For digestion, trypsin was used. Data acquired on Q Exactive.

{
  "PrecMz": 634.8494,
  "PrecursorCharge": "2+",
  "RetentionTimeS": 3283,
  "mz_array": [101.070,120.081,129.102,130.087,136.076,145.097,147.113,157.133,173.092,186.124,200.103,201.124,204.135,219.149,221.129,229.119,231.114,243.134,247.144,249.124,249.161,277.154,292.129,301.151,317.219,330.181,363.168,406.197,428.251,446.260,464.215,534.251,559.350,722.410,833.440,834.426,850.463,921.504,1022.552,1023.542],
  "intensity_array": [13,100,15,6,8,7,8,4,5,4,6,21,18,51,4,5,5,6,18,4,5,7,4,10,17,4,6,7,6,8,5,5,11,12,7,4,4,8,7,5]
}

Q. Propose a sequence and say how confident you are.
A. VFTAQYLELGK
Posterior probability: 99%
Other candidates: -

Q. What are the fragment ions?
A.
imm Q	101.070
imm F	120.081
y1-H2O	129.102
y1-NH3	130.087
imm Y	136.076
int. TA-CO	145.097
y1	147.113
int. TA	173.092
y2-H2O	186.124
int. AQ	200.103
y2	204.135
a2	219.149
int. FT-CO	221.129
int. FT-H2O	231.114
int. LE	243.134
b2	247.144
int. FT	249.124
int. YL-CO	249.161
int. YL	277.154
int. QY	292.129
int. TAQ	301.151
y3	317.219
b3-H2O	330.181
int. AQY	363.168
int. YLE	406.197
y4-H2O	428.251
y4	446.260
int. TAQY	464.215
y5	559.350
y6	722.410
y7-NH3	833.440
y7	850.463
y8	921.504
y9	1022.552

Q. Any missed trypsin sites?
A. None present.

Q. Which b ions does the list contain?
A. b2.

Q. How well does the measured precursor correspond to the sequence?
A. Theoretical m/z 634.8479; mass error +2.4 ppm.